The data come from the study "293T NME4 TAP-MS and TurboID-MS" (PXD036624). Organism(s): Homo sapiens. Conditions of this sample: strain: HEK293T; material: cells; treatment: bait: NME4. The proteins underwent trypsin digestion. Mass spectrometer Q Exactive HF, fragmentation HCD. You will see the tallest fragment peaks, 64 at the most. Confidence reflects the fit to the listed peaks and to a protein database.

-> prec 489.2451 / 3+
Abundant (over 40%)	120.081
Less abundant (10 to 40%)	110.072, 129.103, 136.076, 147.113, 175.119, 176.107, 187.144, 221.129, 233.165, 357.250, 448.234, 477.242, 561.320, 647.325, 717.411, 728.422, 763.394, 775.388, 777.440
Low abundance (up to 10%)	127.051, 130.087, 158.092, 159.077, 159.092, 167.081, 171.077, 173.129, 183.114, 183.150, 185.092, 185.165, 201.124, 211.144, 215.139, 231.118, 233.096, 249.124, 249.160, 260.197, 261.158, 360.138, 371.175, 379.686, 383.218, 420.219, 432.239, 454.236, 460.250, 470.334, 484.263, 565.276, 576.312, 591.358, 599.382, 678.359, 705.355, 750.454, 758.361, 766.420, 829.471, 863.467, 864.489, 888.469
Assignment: EVSDFIQDSGQIK 90%
Theoretical neutral mass: 1464.7096 Da
Precursor error: +2.6 ppm
Explained intensity: 29%
Backbone bonds with an ion: 5 of 12
From protein: Sperm-associated antigen 7 (SPAG7, O75391)
Taxon: Homo sapiens
Labelled peaks:
mz,ion
147.113,y1
260.197,y2
647.325,y6
775.388,y7
888.469,y8
129.103,y1-H2O
130.087,y1-NH3
758.361,y7-NH3
379.686,y7-NH3(2+)
201.124,a2
120.081,Imm-F